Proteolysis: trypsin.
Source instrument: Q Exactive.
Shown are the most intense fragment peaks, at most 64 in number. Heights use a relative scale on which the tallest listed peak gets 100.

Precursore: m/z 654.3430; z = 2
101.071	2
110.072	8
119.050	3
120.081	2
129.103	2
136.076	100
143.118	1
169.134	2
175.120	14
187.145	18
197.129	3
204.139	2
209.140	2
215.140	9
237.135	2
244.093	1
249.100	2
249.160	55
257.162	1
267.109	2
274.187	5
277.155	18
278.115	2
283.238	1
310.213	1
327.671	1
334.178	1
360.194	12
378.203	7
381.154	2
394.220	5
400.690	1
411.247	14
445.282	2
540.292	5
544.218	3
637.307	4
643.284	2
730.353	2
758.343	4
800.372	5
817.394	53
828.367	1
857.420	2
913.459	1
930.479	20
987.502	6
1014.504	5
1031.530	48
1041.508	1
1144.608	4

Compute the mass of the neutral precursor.
Taking the proton mass 1.00728 off the m/z and then multiplying by 2 gives 1306.671 Da.

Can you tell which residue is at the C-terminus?
Arginine, symbol R.

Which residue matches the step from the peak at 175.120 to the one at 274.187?
The match is valine (V): gap 99.067, residue mass 99.068.

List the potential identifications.
YLTLYNEHVR
Conf.: 99%

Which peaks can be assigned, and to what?
175.120 is y1; 274.187 is y2; 411.247 is y3; 540.292 is y4; 327.671 is y5²⁺; 817.394 is y6; 930.479 is y7; 1031.530 is y8; 1144.608 is y9; 277.155 is b2; 378.203 is b3; 257.162 is y2-NH3; 394.220 is y3-NH3; 637.307 is y5-NH3; 800.372 is y6-NH3; 400.690 is y6-NH3²⁺; 913.459 is y7-NH3; 1014.504 is y8-NH3; 360.194 is b3-H2O; 249.160 is a2; 187.145 is int(LT-CO); 197.129 is int(LT-H2O); 209.140 is int(HV-CO); 215.140 is int(LT); 237.135 is int(HV); 244.093 is int(NE); 249.100 is int(EH-H2O); 267.109 is int(EH); 278.115 is int(YN); 381.154 is int(NEH); 544.218 is int(YNEH); 110.072 is immonium H; 136.076 is immonium Y

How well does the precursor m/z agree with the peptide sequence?
Calculated m/z: 654.3408; error: +3.4 ppm.

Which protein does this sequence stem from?
Extracellular solute-binding protein (HMPREF9195_01649, A0AA87TEN7, Treponema medium), residues 510 to 519.

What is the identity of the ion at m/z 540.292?
It is y4 at m/z 540.292: the last 4 residues (EHVR), charge 1+.

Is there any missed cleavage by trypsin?
The peptide contains none.